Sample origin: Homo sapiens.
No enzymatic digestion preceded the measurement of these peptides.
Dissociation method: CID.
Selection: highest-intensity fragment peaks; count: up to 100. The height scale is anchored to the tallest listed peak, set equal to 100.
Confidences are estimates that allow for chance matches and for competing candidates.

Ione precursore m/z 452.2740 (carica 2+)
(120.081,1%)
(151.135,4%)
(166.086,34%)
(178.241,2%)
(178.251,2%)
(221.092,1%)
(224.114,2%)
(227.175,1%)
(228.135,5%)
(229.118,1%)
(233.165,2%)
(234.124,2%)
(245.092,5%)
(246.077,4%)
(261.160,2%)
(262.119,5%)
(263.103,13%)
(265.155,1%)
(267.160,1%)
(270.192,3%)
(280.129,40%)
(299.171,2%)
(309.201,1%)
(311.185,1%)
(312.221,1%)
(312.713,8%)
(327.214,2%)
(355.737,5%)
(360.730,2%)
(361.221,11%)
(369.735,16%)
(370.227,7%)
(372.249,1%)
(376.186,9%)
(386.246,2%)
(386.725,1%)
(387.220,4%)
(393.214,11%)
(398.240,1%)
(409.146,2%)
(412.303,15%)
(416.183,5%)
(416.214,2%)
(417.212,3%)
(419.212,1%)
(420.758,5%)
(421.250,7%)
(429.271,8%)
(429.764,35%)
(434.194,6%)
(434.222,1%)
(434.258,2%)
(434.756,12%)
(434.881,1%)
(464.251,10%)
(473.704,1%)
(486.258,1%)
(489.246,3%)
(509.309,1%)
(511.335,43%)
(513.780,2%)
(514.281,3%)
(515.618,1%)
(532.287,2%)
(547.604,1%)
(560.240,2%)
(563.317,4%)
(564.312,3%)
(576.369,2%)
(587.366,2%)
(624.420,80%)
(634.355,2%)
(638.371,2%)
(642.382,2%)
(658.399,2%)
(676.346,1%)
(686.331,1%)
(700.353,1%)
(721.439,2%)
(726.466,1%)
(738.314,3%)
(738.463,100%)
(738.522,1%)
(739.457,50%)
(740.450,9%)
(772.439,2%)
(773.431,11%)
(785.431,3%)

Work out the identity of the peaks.
738.46: b7, 624.42: b6, 511.34: b5, 280.13: y2, 166.09: y1, 369.74: b7 2+, 263.10: y2-NH3, 361.22: b7-NH3 2+, 393.21: y3, 464.25: y4, 376.19: y3-NH3, 312.71: b6 2+, 262.12: y2-H2O, 228.14: int(LN), 270.19: b2, 721.44: b7-NH3, 360.73: b7-H2O 2+, 634.36: y6, 299.17: int(ALN), 327.21: b3, 120.08: imm. F, 309.20: b3-H2O

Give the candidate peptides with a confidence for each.
RLGLALNF, probability 98%

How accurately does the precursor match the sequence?
Calculated m/z 452.2742 implies an error of -0.4 ppm.